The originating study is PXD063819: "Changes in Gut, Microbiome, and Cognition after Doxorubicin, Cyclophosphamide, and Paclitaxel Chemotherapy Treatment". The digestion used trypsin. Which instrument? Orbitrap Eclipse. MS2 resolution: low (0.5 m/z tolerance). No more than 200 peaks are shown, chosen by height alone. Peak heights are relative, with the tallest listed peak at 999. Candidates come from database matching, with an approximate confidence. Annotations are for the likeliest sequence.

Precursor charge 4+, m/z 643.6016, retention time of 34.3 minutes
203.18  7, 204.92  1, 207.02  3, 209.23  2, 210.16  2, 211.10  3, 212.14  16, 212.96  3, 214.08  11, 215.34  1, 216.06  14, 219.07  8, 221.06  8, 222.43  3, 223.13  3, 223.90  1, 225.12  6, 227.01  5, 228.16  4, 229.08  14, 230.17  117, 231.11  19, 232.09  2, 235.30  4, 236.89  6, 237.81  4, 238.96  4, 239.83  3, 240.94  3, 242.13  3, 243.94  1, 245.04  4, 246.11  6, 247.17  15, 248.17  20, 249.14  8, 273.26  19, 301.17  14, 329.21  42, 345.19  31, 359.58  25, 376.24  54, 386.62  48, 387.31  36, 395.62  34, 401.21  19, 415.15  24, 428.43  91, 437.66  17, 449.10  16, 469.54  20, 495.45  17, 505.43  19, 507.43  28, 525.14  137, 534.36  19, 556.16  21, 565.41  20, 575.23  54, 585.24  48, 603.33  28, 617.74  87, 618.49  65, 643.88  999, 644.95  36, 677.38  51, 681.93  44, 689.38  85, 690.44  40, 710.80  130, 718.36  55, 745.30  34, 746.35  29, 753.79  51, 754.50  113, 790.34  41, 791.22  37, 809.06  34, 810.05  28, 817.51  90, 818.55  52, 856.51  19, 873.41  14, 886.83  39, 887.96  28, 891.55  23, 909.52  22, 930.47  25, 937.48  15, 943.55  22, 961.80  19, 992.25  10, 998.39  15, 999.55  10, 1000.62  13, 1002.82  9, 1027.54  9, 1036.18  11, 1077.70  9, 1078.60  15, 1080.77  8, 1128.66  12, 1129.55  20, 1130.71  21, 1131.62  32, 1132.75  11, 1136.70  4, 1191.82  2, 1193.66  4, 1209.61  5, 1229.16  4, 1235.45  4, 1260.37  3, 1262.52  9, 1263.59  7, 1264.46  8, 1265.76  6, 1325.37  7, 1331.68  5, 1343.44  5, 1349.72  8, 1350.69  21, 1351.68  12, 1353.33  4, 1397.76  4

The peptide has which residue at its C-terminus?
It is lysine (K).

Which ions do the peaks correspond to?
376.24 (y1); 505.43 (y2); 617.74 (y6^2); 681.93 (y7^2); 710.80 (y8^2); 753.79 (y9^2); 891.55 (y11^2); 329.21 (b1); 575.23 (b3); 689.38 (b4); 790.34 (b5); 937.48 (b6); 1209.61 (b9); 809.06 (y10-H2O^2); 301.17 (a1); 690.44 (b4 iso1)

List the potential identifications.
  [+229.1629]-VVFNTM[+15.9949]QSGQWGK[+229.1629]EEK[+229.1629] (firm)

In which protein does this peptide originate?
Galectin-4 (Lgals4, Q8K419), residues 74 to 89.

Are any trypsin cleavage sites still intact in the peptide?
1: after K13.